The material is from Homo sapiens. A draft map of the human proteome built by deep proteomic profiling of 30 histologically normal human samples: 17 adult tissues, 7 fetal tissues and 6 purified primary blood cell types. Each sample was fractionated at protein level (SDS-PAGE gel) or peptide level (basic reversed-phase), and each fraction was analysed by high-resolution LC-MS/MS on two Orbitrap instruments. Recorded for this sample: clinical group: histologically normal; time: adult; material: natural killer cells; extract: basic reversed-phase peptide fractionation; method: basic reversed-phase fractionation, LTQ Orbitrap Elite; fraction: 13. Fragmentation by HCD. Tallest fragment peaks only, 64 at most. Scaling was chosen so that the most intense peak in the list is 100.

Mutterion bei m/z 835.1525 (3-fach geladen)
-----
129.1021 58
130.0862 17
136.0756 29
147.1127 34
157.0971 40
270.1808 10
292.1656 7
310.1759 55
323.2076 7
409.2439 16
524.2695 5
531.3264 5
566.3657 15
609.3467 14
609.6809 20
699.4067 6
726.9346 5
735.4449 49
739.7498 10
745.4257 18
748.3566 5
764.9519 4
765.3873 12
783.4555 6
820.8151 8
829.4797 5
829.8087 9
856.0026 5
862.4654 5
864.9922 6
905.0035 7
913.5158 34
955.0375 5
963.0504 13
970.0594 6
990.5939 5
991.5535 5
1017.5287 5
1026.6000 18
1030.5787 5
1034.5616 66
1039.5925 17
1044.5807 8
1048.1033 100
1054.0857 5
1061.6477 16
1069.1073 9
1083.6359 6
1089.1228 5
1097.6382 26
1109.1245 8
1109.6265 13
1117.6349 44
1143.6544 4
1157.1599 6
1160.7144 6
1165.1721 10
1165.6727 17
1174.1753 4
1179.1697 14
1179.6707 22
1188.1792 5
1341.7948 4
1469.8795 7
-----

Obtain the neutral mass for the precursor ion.
Neutral mass: 2502.436 Da; formula: (m/z − 1.00728) × 3.

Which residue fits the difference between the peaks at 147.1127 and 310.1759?
A residue mass of 163.0633, that of tyrosine (Y), matches the observed gap of 163.0632.

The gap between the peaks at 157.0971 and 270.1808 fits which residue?
The gap equals 113.0837 and corresponds to leucine or isoleucine (L/I), which has a residue mass of 113.0841.

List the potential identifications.
[+43.0058]-ILPPTRPTDKPLRLPLQDVYK, 99%

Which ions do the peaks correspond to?
129.1021 is a1; 130.0862 is y1-NH3; 136.0756 is immonium Y; 147.1127 is y1; 157.0971 is b1; 270.1808 is b2; 292.1656 is y2-H2O; 310.1759 is y2; 409.2439 is y3; 524.2695 is y4; 726.9346 is y12-NH3²⁺; 735.4449 is y12²⁺; 745.4257 is y19³⁺; 764.9519 is b13²⁺; 829.4797 is precursor-NH3³⁺; 829.8087 is precursor-NH3³⁺ 13C; 862.4654 is y7; 970.0594 is y16²⁺; 990.5939 is b17²⁺; 1017.5287 is b9-NH3; 1034.5616 is b9; 1039.5925 is b18-NH3²⁺; 1048.1033 is b18²⁺; 1069.1073 is y18²⁺; 1089.1228 is b19-NH3²⁺; 1097.6382 is b19²⁺; 1109.1245 is y19-NH3²⁺; 1109.6265 is y19-NH3²⁺ 13C; 1117.6349 is y19²⁺; 1165.1721 is y20-H2O²⁺; 1165.6727 is y20-NH3²⁺; 1174.1753 is y20²⁺; 1179.1697 is b20²⁺; 1179.6707 is b20²⁺ 13C; 1341.7948 is y11; 1469.8795 is y12